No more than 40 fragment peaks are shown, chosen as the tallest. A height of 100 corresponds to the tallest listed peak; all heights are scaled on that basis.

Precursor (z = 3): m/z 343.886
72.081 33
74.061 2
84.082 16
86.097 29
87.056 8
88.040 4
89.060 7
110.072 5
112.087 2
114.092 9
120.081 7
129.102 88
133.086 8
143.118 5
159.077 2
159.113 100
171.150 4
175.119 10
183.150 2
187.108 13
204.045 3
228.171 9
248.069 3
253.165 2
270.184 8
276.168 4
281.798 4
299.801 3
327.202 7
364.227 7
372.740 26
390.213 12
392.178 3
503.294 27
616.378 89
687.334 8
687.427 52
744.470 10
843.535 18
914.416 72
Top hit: SVVKLLNTR, 99%
Elemental formula: C45H84N14O13; Calculated mass: 1028.6342 Da; Cleavages seen: 7 of 8; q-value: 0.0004; Species: Homo sapiens; Observed mass: 1028.636 Da
Labelled peaks: y1 +R at 175.119, y2 +T at 276.168, y3 +N at 390.213, y4 +L at 503.294, y5 +L at 616.378, y6 +K at 744.470, y6^2 at 372.740, y7 +V at 843.535, b2 +SV at 187.108, y6-17^2 at 364.227, a2 at 159.113, int(VK) at 228.171, imm V at 72.081, imm T at 74.061, imm K-17 at 84.082, imm L/I at 86.097, imm N at 87.056, imm R-17 at 112.087

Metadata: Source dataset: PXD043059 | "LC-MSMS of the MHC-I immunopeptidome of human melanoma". The sample is from Homo sapiens. Sample conditions: extract: MHC class I immunoprecipitated peptides. The analysis was done without digesting the sample with a protease. Spectrometer: orbitrap.